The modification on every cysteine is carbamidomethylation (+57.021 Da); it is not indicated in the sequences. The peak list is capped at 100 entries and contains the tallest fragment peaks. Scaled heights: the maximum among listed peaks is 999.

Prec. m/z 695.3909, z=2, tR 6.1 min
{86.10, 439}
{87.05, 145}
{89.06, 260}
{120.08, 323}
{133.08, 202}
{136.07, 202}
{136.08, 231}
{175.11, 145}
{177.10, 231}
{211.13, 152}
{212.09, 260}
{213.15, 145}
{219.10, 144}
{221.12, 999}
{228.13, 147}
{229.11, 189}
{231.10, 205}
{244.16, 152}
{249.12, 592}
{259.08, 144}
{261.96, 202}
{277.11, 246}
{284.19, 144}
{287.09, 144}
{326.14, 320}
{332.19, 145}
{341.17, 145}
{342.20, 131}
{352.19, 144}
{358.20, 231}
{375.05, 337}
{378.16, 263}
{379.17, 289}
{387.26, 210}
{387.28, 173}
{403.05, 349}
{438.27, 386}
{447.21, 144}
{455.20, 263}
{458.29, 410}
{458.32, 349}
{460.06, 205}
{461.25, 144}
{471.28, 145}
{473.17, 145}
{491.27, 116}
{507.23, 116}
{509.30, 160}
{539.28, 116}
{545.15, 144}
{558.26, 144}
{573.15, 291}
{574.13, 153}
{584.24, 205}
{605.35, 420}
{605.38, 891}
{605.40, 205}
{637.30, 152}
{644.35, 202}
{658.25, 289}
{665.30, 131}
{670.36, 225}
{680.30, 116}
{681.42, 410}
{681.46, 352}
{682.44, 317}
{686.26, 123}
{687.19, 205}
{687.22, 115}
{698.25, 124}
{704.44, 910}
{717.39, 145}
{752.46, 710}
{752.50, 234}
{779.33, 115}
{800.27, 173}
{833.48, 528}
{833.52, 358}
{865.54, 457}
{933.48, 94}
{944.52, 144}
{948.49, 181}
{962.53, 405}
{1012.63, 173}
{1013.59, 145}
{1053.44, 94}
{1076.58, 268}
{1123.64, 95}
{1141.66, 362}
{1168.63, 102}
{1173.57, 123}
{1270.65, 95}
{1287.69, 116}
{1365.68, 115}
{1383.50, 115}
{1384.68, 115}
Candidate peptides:
1. TFEFLAPLLNPK (confidence 0.90)
Molecular formula: C68H104N14O17
Precursor error: -2.3 ppm
Share of listed intensity explained: 16%
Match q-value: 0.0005
Observed mass: 1388.767 Da
Fragment annotation: y7 = 752.46 | b2 = 249.12 | y8 = 865.54 | imm(L/I) = 86.10 | y6 = 681.42 | y10 = 1141.66 | b3 = 378.16 | y2 = 244.16 | y4 = 471.28 | b4-H2O = 507.23 | y10-H2O = 1123.64

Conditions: Sample details: organism: Helicobacter pylori. The proteins were cleaved with trypsin.